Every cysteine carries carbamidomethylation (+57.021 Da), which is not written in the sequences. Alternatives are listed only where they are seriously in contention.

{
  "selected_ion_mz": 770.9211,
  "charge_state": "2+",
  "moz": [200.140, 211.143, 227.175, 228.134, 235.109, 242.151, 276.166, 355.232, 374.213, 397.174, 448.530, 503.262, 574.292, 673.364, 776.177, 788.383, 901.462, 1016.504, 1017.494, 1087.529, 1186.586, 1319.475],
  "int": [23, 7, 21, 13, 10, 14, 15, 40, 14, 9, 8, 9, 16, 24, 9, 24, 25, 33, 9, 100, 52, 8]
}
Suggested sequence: LLQVADLDVAEAQR
Probability correct: 99%
Mods: none
Calculated monoisotopic mass: 1539.8257 Da
Precursor mass error: +1.3 ppm
Matched intensity: 85%
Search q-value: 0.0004
From protein: ATP-dependent Clp protease ATP-binding subunit ClpX (clpX, B1XN45)
Residues: 184-197
Observed mass: 1539.828 Da
Peak labels:
  200.140 internal QV-CO
  227.175 b2
  228.134 internal QV
  242.151 internal LQ
  355.232 b3
  374.213 y3
  503.262 y4
  574.292 y5
  673.364 y6
  788.383 y7
  901.462 y8
  1016.504 y9
  1087.529 y10
  1186.586 y11

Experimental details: Organisms in this study: Synechococcus sp. and Picosynechococcus sp. PCC 7002. Experimental condition: strain: PCC 7002; material: cells; medium: A+ medium, 37 °C, continuous light; treatment: biotin-phenol 2.5 mM 30 min then H2O2 10 mM 1 min (APEX2 labelling); extract: streptavidin enrichment of biotinylated proteins, on-bead trypsin digest. The peptides come from proteins digested with trypsin. These spectra were measured on Q Exactive HF-X. These are deconvoluted peaks, so an ion of higher charge, the precursor included, can appear at its 1+ m/z.